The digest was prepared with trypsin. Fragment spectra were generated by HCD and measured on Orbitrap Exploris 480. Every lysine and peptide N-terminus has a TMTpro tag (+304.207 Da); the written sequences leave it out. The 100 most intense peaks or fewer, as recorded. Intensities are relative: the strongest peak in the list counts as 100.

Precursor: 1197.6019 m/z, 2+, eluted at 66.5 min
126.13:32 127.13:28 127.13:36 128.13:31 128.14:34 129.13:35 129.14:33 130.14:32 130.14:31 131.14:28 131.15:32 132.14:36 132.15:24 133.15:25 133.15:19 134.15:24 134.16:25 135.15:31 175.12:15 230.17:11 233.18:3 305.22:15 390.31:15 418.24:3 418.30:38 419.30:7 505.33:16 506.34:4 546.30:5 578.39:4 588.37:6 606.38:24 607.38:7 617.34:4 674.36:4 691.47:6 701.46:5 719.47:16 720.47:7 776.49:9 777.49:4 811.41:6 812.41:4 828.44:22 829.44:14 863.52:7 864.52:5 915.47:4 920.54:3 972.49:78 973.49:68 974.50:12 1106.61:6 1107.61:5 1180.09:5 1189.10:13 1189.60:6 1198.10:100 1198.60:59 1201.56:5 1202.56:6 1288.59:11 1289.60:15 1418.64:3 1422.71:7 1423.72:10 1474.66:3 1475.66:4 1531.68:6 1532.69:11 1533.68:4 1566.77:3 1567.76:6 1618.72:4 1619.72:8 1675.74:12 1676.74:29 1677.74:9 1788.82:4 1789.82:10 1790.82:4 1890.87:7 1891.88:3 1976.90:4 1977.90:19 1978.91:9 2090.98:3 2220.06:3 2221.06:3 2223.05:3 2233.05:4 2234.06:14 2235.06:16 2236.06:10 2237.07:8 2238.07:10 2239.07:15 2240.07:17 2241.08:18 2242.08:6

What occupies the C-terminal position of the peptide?
R, that is, arginine.

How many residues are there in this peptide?
25 residues.

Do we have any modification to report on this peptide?
No, none to report.

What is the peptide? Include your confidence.
LSTLGSGGESGGDGSPGGAGATAAR (99%)

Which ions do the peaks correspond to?
y1 = 175.12; y4 = 418.24; y6 = 546.30; y7 = 617.34; y8 = 674.36; y10 = 828.44; y11 = 915.47; y12 = 972.49; y15 = 1201.56; y16 = 1288.59; y18 = 1474.66; y19 = 1531.68; y20 = 1618.72; y21 = 1675.74; y22 = 1788.82; y24 = 1976.90; b1 = 418.30; b2 = 505.33; b3 = 606.38; b4 = 719.47; b5 = 776.49; b6 = 863.52; b7 = 920.54; b9 = 1106.61; b13 = 1422.71; b15 = 1566.77; y10-NH3 = 811.41; b3-H2O = 588.37; b4-H2O = 701.46; a1 = 390.31; a3 = 578.39; a4 = 691.47; parent-NH3++ = 1189.10; tag ion = 305.22; reporter = 126.13; reporter = 127.13; reporter = 127.13; reporter = 128.13; reporter = 128.14; reporter = 129.13; reporter = 129.14; reporter = 130.14; reporter = 130.14; reporter = 131.14; reporter = 131.15; reporter = 132.14; reporter = 132.15; reporter = 133.15; reporter = 133.15; reporter = 134.15; reporter = 134.16; reporter = 135.15; b1 isotope = 419.30; b2 isotope = 506.34; b3 isotope = 607.38; b4 isotope = 720.47; b5 isotope = 777.49; y10-NH3 isotope = 812.41; y10 isotope = 829.44; b6 isotope = 864.52; y12 isotope = 973.49; y12 2nd isotope = 974.50; b9 isotope = 1107.61; parent-NH3++ isotope = 1189.60; y15 isotope = 1202.56; y16 isotope = 1289.60; b13 isotope = 1423.72; y18 isotope = 1475.66; b15 isotope = 1567.76; y20 isotope = 1619.72

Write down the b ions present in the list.
b1, b2, b3, b4, b5, b6, b7, b9, b13 and b15.

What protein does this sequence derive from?
Membrane-associated progesterone receptor component 2 (Pgrmc2, Q80UU9), residues 10 to 34.

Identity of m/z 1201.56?
Ion: y15. m/z: 1201.56. Corresponds to the last 15 residues (GGDGSPGGAGATAAR), charge 1+.